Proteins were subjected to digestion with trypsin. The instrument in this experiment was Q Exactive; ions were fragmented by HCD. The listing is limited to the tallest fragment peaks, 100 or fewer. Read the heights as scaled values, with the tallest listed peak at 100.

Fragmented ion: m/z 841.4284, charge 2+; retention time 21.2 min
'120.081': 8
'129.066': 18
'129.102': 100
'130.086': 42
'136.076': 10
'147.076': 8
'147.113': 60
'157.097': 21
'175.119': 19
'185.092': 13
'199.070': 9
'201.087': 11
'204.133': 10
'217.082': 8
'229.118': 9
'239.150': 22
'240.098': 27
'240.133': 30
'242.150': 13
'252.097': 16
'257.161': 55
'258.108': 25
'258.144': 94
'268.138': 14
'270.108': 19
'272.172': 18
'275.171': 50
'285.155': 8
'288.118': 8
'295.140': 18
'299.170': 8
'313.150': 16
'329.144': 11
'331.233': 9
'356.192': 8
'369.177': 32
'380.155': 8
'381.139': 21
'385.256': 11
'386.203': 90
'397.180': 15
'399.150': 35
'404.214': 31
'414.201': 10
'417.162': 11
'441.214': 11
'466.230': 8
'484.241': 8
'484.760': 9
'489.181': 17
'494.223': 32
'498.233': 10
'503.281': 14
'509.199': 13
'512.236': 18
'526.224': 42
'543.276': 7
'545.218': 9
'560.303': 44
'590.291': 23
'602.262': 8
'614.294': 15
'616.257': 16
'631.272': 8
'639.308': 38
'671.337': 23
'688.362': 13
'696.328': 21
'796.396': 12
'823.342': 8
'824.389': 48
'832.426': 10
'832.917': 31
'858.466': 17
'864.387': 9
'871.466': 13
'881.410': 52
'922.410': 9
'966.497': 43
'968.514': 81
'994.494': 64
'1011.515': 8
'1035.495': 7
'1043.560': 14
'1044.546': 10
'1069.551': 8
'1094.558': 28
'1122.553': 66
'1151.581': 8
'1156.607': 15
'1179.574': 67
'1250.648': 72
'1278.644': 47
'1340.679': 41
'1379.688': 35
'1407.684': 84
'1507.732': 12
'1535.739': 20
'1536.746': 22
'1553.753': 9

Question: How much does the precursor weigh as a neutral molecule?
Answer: Multiplying (m/z − 1.00728) by 2 gives a neutral mass of 1680.842 Da.

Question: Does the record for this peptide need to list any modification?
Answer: Affirmative: cyclisation to pyroglutamate on the N-terminus.

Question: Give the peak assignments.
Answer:
129.102 → y1-H2O
130.086 → y1-NH3
147.113 → y1
157.097 → internal-GV
229.118 → internal-VE
240.098 → internal-EQ-H2O
242.150 → internal-LQ
257.161 → y2-H2O
258.108 → internal-EQ
258.144 → y2-NH3
268.138 → b2
275.171 → y2
285.155 → internal-QGV
299.170 → internal-LGQ
356.192 → internal-LGQG
380.155 → b3-NH3
386.203 → y3-H2O
397.180 → b3
404.214 → y3
484.760 → y9-H2O++
498.233 → a4
503.281 → y4
509.199 → b4-NH3
526.224 → b4
543.276 → y5-NH3
560.303 → y5
590.291 → b11++
639.308 → b5
671.337 → y6-NH3
688.362 → y6
696.328 → b6
796.396 → a7
824.389 → b7
832.426 → precursor-H2O++
832.917 → precursor-NH3++
858.466 → y8
864.387 → b8-NH3
881.410 → b8
966.497 → a9
968.514 → y9-H2O
994.494 → b9
1094.558 → a10
1122.553 → b10
1151.581 → a11
1179.574 → b11
1250.648 → a12
1278.644 → b12
1379.688 → a13
1407.684 → b13
1535.739 → b14
1536.746 → b14 isotope

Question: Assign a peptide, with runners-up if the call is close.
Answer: [-17.0265]-QREELGQGLQGVEQK (0.99)